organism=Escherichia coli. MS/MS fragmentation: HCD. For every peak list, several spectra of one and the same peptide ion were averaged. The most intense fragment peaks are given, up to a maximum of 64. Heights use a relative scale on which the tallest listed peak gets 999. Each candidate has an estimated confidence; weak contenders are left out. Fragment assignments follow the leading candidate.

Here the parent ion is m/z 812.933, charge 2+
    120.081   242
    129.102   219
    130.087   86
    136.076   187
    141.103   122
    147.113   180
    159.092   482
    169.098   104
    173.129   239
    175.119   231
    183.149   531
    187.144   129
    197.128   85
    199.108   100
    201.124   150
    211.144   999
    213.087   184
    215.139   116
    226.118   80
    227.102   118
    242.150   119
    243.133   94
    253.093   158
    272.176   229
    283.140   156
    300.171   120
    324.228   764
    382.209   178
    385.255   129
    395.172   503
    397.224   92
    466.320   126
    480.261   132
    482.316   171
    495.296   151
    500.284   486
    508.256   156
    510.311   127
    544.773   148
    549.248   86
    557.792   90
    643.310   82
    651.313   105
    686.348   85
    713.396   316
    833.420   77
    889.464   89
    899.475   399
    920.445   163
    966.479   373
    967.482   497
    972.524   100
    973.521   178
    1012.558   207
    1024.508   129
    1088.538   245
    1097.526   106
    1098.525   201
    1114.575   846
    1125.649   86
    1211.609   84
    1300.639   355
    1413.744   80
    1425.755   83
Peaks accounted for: {"b2": 211.144, "b3": 324.228, "a2": 183.149, "imm. W": 159.092, "y1-H2O": 129.102, "y10-NH3": 1098.525, "y1": 147.113, "a4": 482.316, "b4": 510.311, "int. LWP": 397.224, "y8": 889.464, "y5": 549.248, "y1-NH3": 130.087}
Best hit: PLLWPQ(deam)LQVSEGEK
Match probability: 75%
Competing matches: PLLWPQLQ(deam)VSEGEK [10%]
Too few site-determining ions to place the modification firmly.